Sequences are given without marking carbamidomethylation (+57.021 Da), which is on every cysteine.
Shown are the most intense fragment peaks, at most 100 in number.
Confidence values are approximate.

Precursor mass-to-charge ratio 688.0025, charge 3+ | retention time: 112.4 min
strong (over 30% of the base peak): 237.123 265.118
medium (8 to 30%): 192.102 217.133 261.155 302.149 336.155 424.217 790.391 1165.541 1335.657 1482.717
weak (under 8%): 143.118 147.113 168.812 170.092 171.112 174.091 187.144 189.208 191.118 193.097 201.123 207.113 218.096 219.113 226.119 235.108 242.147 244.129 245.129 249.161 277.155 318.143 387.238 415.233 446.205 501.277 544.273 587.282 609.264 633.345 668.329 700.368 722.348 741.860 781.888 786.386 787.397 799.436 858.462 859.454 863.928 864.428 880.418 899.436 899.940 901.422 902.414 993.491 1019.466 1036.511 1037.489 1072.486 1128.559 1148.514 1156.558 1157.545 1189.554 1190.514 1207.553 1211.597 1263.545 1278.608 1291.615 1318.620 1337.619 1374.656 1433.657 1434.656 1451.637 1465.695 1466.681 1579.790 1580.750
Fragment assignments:
147.11 y1
261.16 y2
424.22 y3
587.28 y4
700.37 y5
799.44 y6
1165.54 y9
1335.66 y11
668.33 y11^2
1482.72 y12
741.86 y12^2
1579.79 y13
790.39 y13^2
863.93 y14^2
899.44 y15^2
265.12 b2
336.16 b3
1263.55 b11
244.13 y2-NH3
1148.51 y9-NH3
1318.62 y11-NH3
1465.70 y12-NH3
781.89 y13-NH3^2
318.14 b3-H2O
237.12 a2
143.12 int(GI-CO)
171.11 int(GI)
191.12 int(AF-CO)
207.11 int(YA-CO)
217.13 int(FP-CO)
219.11 int(AF)
235.11 int(YA)
245.13 int(FP)
249.16 int(LY-CO)
277.16 int(LY)
302.15 int(PFG)
415.23 int(PFGI)
864.43 y14^2 13C
899.94 y15^2 13C
Sequences that fit:
#1 TYAFPFGIESQVLYYNK, carrying a sodium ion in place of a proton (+21.982 Da) at an undetermined site (prob. 0.90)
Species: Streptococcus mutans
Observed mass: 2060.986 Da

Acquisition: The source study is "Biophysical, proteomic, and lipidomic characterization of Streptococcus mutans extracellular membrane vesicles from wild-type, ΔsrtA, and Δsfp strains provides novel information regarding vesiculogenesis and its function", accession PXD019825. Origin (species): Streptococcus mutans serotype C. The sample: material: cytoplasmic membrane; medium: Terleckyj defined medium; genotype: sfp deletion. The proteins underwent trypsin digestion. Which instrument? Q Exactive HF.